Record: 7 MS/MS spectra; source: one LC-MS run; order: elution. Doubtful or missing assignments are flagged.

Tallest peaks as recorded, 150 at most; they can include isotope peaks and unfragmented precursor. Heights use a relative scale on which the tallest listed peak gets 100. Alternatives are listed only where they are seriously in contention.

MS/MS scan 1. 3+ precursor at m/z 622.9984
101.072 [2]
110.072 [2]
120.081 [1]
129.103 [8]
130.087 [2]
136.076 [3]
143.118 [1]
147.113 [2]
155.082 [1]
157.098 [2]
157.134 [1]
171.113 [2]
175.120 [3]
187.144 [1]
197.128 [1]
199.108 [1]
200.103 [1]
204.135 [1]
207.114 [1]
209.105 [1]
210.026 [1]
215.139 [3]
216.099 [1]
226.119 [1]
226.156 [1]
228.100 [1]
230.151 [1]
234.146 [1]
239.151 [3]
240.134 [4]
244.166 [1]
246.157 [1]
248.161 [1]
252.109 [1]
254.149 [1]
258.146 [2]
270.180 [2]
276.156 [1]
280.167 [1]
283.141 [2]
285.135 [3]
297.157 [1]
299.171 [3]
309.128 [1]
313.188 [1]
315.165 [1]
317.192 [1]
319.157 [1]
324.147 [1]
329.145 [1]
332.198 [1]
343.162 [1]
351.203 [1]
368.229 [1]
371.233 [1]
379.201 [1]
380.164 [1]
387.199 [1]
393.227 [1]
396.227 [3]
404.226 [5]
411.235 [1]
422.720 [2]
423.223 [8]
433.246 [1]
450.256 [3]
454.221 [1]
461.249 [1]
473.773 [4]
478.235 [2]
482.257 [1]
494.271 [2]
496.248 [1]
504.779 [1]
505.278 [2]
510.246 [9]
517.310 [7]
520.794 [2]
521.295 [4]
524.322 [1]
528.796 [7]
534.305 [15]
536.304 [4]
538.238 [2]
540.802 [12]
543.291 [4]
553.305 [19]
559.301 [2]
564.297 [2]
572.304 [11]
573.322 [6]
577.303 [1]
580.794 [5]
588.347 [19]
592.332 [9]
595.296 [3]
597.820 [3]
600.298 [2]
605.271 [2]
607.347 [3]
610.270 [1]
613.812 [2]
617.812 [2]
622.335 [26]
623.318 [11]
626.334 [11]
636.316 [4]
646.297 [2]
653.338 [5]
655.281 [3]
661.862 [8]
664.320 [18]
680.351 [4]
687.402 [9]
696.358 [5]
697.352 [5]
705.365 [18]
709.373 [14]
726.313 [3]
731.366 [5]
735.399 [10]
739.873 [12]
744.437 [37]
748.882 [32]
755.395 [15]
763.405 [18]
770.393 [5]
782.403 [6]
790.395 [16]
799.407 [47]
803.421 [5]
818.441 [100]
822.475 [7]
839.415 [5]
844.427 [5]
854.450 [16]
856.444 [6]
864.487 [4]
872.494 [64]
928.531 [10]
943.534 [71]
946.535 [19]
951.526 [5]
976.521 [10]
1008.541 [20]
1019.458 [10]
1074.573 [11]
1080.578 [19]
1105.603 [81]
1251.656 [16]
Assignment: GVITSSAGNHAQGVALSAAR (99%)
Modified residues: none | Bonds covered: 16 of 19 | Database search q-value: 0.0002 | Protein match: Threonine dehydratase (PPAR00522_LOCUS15171, A0A7S0YKJ5) | Protein positions: 175-194
Identified fragments: immonium Q 101.072, immonium H 110.072, a2 129.103, internal-VA-CO 143.118, b2 157.098, internal-VA 171.113, y1 175.120, internal-IT-CO 187.144, internal-IT-H2O 197.128, internal-AQ 200.103, internal-HA 209.105, internal-IT 215.139, internal-SAG 216.099, y2 246.157, internal-NH 252.109, b3 270.180, y3 317.192, b4 371.233, y4-NH3 387.199, y4 404.226, b10-NH3++ 454.221, y5 517.310, y11++ 540.802, y6 588.347, y12++ 597.820, y13-NH3++ 617.812, y13++ 626.334, y14-NH3++ 653.338, y15-H2O++ 696.358, y15++ 705.365, y16-H2O++ 739.873, y8 744.437, y16++ 748.882, y17-H2O++ 790.395, y17++ 799.407, y9 872.494, y10 943.534, y13 1251.656

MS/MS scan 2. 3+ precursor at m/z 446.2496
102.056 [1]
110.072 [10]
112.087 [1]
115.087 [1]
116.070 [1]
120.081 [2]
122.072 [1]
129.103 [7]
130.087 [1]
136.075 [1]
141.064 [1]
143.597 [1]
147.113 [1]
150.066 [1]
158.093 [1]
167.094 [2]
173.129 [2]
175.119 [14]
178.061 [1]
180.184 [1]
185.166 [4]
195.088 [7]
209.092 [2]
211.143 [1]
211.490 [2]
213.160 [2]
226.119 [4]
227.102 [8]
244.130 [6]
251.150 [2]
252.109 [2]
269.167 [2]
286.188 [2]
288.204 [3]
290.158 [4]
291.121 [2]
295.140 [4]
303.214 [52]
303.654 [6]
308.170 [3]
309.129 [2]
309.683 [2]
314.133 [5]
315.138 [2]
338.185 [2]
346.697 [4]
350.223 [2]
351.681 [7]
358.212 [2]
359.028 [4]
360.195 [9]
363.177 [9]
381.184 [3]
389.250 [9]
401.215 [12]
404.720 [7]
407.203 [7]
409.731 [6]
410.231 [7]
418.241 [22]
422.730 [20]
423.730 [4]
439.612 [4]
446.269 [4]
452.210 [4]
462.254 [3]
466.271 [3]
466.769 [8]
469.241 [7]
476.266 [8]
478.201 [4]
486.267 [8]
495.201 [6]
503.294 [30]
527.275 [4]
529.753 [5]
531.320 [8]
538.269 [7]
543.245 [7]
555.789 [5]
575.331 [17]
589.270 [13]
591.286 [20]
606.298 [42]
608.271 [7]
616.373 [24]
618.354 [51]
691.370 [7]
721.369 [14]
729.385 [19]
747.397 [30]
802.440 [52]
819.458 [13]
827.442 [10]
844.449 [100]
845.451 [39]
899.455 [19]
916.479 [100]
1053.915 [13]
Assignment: LLGHNGEINTLR (99%)
Modified residues: none | Bonds covered: 9 of 11 | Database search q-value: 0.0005
Identified fragments: immonium E 102.056, immonium H 110.072, immonium R-NH3 112.087, y1-NH3 158.093, y1 175.119, y2 288.204, internal-LGH 308.170, internal-GHN 309.129, y3 389.250, y4-NH3 486.267, y4 503.294, y9++ 527.275, y10++ 555.789, y5 616.373, b7 721.369, y7 802.440, y8-NH3 899.455, y8 916.479

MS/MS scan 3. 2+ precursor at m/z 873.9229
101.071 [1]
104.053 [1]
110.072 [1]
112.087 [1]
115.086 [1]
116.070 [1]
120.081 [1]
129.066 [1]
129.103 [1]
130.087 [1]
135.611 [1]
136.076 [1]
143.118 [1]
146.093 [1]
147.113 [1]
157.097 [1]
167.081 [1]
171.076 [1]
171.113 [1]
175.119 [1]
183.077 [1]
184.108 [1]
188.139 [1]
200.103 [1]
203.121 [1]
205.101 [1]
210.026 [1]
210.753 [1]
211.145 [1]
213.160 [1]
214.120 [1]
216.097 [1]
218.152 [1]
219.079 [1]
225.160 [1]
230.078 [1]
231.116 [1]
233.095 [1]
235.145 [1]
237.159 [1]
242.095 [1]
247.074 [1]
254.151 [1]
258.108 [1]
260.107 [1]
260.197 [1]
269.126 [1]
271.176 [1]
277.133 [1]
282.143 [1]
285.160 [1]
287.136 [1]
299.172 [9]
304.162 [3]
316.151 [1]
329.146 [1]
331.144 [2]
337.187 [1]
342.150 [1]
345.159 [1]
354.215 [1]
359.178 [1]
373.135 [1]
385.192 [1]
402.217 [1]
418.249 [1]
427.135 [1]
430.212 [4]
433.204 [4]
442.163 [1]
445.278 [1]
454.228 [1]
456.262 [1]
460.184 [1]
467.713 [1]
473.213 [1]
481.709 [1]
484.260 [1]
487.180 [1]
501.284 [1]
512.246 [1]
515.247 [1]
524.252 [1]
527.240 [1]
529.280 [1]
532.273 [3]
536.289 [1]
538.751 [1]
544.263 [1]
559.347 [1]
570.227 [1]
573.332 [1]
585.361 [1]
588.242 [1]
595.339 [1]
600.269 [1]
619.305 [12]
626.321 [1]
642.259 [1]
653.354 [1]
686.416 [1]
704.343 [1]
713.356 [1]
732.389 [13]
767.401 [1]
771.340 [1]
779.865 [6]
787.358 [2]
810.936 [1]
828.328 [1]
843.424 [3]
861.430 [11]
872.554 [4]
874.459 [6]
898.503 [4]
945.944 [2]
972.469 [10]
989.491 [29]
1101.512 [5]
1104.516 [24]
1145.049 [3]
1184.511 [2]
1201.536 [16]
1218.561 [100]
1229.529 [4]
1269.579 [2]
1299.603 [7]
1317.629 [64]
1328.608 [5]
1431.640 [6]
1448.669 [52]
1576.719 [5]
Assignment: VAQMVNDQELSVEER (99%)
Modified residues: none | Bonds covered: 13 of 14 | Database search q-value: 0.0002 | Protein match: 14-3-3 domain-containing protein (PPAR00522_LOCUS3004, A0A7S0YEX3) | Protein positions: 33-47
Identified fragments: immonium Q 101.071, immonium M 104.053, immonium R-NH3 112.087, a2 143.118, b2 171.113, y1 175.119, internal-AQ 200.103, internal-MV-CO 203.121, internal-VN 214.120, internal-ND 230.078, internal-MV 231.116, internal-QE 258.108, internal-QM 260.107, a3 271.176, b3-NH3 282.143, y2-NH3 287.136, b3 299.172, y2 304.162, internal-SVE 316.151, internal-VND 329.146, internal-AQM 331.144, internal-MVN 345.159, internal-QMV 359.178, internal-DQE 373.135, a4 402.217, b4 430.212, y3 433.204, internal-MVND 460.184, internal-NDQE 487.180, a5 501.284, y4-NH3 515.247, b5 529.280, y4 532.273, y5 619.305, y6 732.389, y13-H2O++ 779.865, y7-H2O 843.424, y7 861.430, y8-NH3 972.469, y8 989.491, y9 1104.516, y10-NH3 1201.536, y10 1218.561, y11 1317.629, y12-NH3 1431.640, y12 1448.669, y13 1576.719

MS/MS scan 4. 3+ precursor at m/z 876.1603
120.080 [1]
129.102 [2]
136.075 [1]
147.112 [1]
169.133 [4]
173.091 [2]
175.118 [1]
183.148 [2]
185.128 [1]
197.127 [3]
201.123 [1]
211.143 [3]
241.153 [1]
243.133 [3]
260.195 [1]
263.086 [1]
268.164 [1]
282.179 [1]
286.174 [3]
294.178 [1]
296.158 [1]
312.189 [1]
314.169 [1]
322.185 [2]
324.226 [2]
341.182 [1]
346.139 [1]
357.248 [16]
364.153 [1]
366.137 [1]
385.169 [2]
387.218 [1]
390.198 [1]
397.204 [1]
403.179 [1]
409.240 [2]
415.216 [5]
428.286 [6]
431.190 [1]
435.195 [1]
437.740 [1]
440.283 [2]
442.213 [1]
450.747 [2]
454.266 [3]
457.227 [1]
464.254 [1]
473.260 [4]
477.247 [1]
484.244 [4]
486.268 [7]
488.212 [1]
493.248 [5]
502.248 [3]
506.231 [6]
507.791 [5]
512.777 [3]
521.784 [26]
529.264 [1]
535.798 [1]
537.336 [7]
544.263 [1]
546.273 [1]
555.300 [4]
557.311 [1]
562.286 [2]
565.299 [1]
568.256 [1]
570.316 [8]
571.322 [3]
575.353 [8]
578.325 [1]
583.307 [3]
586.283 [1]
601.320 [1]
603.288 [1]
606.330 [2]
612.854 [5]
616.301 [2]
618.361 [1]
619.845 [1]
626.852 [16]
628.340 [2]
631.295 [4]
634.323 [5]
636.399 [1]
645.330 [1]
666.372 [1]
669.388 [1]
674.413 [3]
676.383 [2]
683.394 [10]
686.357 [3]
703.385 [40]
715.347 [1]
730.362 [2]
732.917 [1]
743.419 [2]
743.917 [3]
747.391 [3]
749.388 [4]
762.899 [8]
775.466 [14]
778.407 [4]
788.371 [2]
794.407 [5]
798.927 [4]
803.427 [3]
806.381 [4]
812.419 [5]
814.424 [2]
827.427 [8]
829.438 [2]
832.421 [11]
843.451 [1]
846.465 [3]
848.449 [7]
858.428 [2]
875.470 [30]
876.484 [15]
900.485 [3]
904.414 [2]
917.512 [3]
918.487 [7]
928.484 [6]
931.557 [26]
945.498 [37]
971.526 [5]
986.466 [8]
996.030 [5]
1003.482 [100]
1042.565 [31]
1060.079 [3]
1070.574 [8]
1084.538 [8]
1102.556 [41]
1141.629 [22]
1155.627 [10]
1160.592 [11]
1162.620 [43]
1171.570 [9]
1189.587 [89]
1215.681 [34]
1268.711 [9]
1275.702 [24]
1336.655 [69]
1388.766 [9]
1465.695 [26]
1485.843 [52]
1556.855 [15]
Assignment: VPPTLKPEHAAPLLC[+57.0215]AGVTVFAPLK (99%)
Modified residues: carbamidomethylation on C15 | Bonds covered: 17 of 24 | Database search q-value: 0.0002 | Protein match: Enoyl reductase (ER) domain-containing protein (PPAR00522_LOCUS15430, A0A7S0VAU5) | Protein positions: 218-242
Identified fragments: immonium F 120.080, y1-H2O 129.102, y1 147.112, a2 169.133, b2 197.127, y2 260.195, internal-APL 282.179, b3 294.178, internal-PPT 296.158, internal-PTL 312.189, internal-PLL 324.226, y3 357.248, internal-PPTL 409.240, y4 428.286, internal-PEHA 435.195, internal-PTLK 440.283, internal-PEHAA 506.231, b10++ 535.798, internal-PPTLK 537.336, y5 575.353, internal-PEHAAP 603.288, b12++ 619.845, b6 636.399, y6 674.413, b13++ 676.383, b14++ 732.917, y14++ 743.419, y7 775.466, b16++ 848.449, b18-H2O++ 917.512, y9 931.557, y19++ 996.030, y20++ 1060.079, b11 1141.629, y11 1162.620, y23++ 1215.681, y12 1275.702, y14 1485.843, y15 1556.855
Probable second peptide in the scan: TALEFSVGNEPLGNFR, charge 2, m/z 875.94; its peaks: b2 173.091, y1 175.118, b3 286.174, y2 322.185, b4 415.216, y4 493.248, b5 562.286, y5 606.330, y6 703.385, y7 832.421, y9 1003.482, y10 1102.556, y11 1189.587, y12 1336.655, y13 1465.695

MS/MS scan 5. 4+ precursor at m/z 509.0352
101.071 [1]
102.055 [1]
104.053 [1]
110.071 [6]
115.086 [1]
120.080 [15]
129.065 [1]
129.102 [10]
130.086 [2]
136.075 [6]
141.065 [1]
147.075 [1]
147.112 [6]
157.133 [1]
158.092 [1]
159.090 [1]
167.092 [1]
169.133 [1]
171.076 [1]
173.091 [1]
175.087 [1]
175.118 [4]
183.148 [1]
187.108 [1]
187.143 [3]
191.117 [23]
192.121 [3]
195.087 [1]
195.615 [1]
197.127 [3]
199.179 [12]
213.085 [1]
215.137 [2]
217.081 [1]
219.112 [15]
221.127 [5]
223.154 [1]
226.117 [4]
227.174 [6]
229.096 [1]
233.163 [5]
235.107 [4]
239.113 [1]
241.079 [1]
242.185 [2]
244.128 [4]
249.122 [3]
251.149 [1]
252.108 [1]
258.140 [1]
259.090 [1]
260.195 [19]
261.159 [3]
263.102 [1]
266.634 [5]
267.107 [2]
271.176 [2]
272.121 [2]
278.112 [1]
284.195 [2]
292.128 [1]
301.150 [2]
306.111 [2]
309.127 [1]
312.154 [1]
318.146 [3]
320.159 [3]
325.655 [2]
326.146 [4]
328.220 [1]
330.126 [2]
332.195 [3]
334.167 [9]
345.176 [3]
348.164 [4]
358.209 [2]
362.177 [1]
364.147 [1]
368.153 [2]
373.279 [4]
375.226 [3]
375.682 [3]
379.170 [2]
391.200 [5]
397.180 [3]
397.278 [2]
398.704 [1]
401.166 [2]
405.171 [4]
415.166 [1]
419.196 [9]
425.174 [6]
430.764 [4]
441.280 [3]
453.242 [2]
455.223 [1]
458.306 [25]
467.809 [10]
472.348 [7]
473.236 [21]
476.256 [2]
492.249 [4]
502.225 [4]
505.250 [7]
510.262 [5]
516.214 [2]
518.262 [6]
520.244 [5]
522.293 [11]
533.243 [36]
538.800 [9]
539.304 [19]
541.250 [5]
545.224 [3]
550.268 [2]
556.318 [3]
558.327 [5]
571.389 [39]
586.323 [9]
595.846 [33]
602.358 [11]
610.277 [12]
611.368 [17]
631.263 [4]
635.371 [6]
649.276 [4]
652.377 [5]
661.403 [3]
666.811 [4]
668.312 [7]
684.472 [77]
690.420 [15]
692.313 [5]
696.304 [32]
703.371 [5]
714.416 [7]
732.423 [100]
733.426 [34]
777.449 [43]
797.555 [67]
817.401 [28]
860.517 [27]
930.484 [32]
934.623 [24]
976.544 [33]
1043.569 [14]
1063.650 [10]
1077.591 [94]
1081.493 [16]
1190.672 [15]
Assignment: QLGHNYVGTEHLLLGLLR (99%)
Modified residues: none | Bonds covered: 9 of 17 | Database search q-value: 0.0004 | Protein match: Clp R domain-containing protein (PPAR00522_LOCUS14104, A0A7S0V3A7) | Protein positions: 124-141
Identified fragments: a1 101.071, immonium E 102.055, immonium H 110.071, immonium Y 136.075, y1-NH3 158.092, y1 175.118, b5-H2O++ 266.634, a3 271.176, internal-LLG 284.195, internal-GHN 309.127, b6-H2O++ 348.164, internal-TEH 368.153, internal-LLLG 397.278, internal-HNY 415.166, b4-NH3 419.196, internal-GTEH 425.174, y4-NH3 441.280, y4 458.306, y8++ 467.809, b5-NH3 533.243, b10-H2O++ 541.250, b5 550.268, y5 571.389, y11-H2O++ 602.358, b11-NH3++ 610.277, y11++ 611.368, b12-NH3++ 666.811, y6 684.472, b6-NH3 696.304, y7 797.555, y9 1063.650, b10-H2O 1081.493
Probable second peptide in the scan: TFAAEEVSSMVLIK, charge 3, m/z 508.93; its peaks: y1 147.112, b2 249.122, y2 260.195, b3 320.159, y3 373.279, y4 472.348, b6 649.276, y6 690.420, y7 777.449

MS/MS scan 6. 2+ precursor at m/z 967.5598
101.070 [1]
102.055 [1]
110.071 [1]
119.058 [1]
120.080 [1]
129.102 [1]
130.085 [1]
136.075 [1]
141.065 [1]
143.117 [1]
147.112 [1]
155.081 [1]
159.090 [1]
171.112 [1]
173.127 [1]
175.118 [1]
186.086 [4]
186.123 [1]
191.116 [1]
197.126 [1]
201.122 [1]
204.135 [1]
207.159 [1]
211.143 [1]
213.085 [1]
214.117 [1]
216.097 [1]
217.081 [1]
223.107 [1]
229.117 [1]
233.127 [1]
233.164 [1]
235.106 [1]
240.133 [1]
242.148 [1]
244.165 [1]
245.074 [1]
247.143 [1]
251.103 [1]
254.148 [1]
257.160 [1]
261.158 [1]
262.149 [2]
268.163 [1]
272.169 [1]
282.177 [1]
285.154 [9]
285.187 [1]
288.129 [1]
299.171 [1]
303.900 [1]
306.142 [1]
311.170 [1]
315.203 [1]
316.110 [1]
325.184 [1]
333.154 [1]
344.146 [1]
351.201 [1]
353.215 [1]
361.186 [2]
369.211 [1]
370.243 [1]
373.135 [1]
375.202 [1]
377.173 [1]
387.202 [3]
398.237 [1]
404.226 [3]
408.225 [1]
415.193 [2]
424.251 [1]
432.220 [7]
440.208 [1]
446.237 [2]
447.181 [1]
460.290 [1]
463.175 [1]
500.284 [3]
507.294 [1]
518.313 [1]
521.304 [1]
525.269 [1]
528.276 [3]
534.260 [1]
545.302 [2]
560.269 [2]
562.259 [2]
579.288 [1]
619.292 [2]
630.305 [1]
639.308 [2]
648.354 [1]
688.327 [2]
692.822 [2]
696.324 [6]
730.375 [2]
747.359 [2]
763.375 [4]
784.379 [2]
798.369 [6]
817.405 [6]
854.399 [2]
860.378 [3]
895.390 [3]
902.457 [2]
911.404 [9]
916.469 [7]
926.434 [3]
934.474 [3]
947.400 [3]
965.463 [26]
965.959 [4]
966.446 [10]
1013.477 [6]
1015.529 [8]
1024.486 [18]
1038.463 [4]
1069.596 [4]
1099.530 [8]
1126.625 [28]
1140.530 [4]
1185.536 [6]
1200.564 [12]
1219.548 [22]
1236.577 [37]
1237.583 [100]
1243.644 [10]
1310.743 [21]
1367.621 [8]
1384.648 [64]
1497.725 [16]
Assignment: GVPVATVAIGNAANAGLLAVR (60%); alternatively anything else (40%)
Identified fragments: a2 129.102, y1 175.118, b3 254.148, y2-NH3 257.160, b4 353.215, b5 424.251, b6-H2O 507.294, y11 1069.596, y12 1126.625, y14 1310.743

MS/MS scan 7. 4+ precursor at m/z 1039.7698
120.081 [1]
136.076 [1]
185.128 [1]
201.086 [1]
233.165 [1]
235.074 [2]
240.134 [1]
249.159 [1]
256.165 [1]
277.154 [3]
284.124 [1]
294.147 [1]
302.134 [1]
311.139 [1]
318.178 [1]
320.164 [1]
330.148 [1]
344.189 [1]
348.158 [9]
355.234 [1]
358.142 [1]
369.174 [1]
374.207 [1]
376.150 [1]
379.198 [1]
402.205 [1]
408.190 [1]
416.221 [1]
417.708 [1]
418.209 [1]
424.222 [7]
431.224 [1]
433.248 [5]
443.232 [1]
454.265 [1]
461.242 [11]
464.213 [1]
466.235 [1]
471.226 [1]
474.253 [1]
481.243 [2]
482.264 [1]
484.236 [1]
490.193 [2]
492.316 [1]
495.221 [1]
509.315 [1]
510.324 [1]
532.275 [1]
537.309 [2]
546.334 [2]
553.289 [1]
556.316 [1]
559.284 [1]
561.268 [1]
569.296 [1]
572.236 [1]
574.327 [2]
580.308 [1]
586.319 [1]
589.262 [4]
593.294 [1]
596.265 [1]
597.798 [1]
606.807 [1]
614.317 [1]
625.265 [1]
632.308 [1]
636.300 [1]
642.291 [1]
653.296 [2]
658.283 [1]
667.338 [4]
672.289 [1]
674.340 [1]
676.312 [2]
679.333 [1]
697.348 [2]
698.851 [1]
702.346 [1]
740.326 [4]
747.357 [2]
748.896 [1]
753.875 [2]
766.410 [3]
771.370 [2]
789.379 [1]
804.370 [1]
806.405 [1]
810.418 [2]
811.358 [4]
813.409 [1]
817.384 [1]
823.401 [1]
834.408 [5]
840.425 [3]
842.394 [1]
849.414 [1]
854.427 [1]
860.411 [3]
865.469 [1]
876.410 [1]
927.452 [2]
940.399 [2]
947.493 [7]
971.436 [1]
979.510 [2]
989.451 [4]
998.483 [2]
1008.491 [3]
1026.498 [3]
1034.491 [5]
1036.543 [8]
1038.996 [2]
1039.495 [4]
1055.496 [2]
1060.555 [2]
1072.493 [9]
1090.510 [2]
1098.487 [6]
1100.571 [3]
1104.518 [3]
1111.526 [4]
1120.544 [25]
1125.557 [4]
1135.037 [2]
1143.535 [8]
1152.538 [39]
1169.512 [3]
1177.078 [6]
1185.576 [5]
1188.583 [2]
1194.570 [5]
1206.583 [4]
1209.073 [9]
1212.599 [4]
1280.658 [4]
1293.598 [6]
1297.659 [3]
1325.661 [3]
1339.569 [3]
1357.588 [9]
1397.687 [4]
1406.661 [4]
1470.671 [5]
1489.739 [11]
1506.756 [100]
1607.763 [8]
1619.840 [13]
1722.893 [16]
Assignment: LYFLPDYNVSLAETIIPAAELSQHISTAGTEASGTSNM[+15.9949]K (90%)
Modified residues: oxidation on M38 | Bonds covered: 22 of 38 | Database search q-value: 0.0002 | Protein match: Alpha-1,4 glucan phosphorylase (PPAR00522_LOCUS10682, A0A7S0V133) | Protein positions: 689-727
Identified fragments: immonium F 120.081, immonium Y 136.076, internal-PAA 240.134, a2 249.159, b2 277.154, internal-AET-H2O 284.124, y2 294.147, internal-AET 302.134, internal-PAAE 369.174, internal-PDY 376.150, y3 408.190, b3 424.222, y4-CH4SO 431.224, internal-YNVS 464.213, internal-PAAEL 482.264, internal-PDYN 490.193, y4 495.221, a4 509.315, y5-CH4SO 532.275, b4 537.309, internal-PAAELS 569.296, internal-PDYNV 589.262, y5 596.265, y6 653.296, y7 740.326, y16++ 804.370, y24+++ 806.405, y8 811.358, y9-CH4SO 876.410, y9 940.399, b8-H2O 1008.491, b8 1026.498, y11 1098.487, y23-CH4SO++ 1120.544, b9 1125.557, y23-H2O++ 1143.535, y23++ 1152.538, y12 1169.512, y24-CH4SO++ 1177.078, b10-H2O 1194.570, y24++ 1209.073, b10 1212.599, y14-CH4SO 1293.598, b11 1325.661, y14-H2O 1339.569, y14 1357.588, y15 1470.671, y16 1607.763, b15-NH3 1722.893
Probable second peptide in the scan: SM[+15.9949]LIIPEMIGNVVSVYNGK, charge 2, m/z 1040.54; its peaks: b2 235.074, y3 318.178, b3 348.158, b4 461.242, y4 481.243, b5 574.327, y5 580.308, y6 667.338, y7 766.410, y10 1036.543, y12 1280.658, y14 1506.756, y15 1619.840

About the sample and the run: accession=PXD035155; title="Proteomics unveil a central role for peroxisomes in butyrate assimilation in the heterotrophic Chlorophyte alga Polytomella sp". The sample under study is from Polytomella sp. SAG 198.80. Conditions of this sample: strain: SAG 198.80; material: cells; medium: HAP medium with acetate (1 gC/L); time: exponential growth phase. Proteolytic enzyme: trypsin. Note that the instrument was Q Exactive HF.